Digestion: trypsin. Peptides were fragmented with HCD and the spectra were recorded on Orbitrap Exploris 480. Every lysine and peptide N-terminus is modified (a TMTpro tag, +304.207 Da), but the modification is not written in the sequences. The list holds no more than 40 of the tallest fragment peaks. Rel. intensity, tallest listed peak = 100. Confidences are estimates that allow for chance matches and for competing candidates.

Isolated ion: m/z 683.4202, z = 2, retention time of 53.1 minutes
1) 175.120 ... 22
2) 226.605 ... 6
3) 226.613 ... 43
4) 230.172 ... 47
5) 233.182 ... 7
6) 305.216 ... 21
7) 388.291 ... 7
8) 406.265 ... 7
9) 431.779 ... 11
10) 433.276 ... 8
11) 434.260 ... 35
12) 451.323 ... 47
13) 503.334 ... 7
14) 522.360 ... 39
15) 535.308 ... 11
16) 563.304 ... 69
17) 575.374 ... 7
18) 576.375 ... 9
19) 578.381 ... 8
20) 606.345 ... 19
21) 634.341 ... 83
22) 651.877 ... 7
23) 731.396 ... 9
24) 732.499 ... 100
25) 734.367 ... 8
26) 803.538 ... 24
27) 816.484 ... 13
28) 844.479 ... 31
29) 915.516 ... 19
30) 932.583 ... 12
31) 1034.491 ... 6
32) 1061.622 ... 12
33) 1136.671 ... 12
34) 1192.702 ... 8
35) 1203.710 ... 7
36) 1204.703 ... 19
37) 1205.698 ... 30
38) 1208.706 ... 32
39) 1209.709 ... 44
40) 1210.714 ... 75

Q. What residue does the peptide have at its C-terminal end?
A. K, lysine.

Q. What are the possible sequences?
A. EEAPLAK (prob. 0.99)

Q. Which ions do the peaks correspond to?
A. 451.32 y1 | 522.36 y2 | 732.50 y4 | 803.54 y5 | 932.58 y6 | 434.26 b1 | 563.30 b2 | 634.34 b3 | 731.40 b4 | 844.48 b5 | 915.52 b6 | 406.27 a1 | 535.31 a2 | 606.35 a3 | 816.48 a5 | 305.22 cleaved tag

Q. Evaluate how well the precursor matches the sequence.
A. The theoretical m/z is 683.4153, which gives an error of +7.2 ppm.

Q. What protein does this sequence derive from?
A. Phosphatidylinositol-3,5-bisphosphate 3-phosphatase MTMR3 (Mtmr3, Q8K296), residues 719 to 725.

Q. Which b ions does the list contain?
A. b1, b2, b3, b4, b5 and b6.